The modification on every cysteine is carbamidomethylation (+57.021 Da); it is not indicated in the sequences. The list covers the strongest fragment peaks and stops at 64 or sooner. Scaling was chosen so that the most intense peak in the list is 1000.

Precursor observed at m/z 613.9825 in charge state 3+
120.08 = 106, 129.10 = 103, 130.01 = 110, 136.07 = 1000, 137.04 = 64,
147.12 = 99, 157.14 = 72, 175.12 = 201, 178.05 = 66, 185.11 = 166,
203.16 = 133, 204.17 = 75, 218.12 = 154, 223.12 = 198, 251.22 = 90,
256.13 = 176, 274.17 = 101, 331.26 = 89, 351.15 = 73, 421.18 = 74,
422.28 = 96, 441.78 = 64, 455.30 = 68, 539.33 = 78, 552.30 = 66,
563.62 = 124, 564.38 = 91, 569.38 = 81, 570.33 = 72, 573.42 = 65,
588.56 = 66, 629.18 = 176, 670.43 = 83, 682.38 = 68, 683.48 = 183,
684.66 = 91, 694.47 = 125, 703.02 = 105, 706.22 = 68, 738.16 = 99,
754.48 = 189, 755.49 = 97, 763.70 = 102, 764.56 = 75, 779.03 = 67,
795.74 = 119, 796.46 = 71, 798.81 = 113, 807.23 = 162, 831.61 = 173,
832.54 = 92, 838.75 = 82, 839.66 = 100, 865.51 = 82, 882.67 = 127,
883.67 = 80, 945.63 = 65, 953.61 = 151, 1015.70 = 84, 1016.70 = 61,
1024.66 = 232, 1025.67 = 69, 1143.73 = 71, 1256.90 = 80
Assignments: y1-H2O (129.10), imm(Y) (136.07), y1 (147.12), y2 (218.12), a2 (223.12), b2 (251.22), y3 (331.26), y11^2 (629.18), y6 (694.47), y13^2 (738.16), y14^2 (795.74), b7-H2O (807.23), y7 (831.61), y7 iso1 (832.54), y9 (1015.70), y9 iso1 (1016.70), y10 (1143.73), y11 (1256.90)
Shortlist:
1. YSDAM[Oxidation]LQALHSYLLAK, 99%
Precursor error: +1.1 ppm | Intensity explained: 39% | Bond coverage: 10 of 15 | Source protein: Formin FRM1 (FRM1, S8F5G6) | Location: 685-700 | Measured neutral mass: 1838.926 Da

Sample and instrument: In terms of species, the sample is from Toxoplasma gondii. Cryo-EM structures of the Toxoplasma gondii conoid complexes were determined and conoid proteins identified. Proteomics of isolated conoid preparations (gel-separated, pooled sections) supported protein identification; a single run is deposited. Digestion: trypsin. Instrument: Orbitrap Eclipse. Low-resolution MS/MS; allow 0.5 m/z on fragment masses.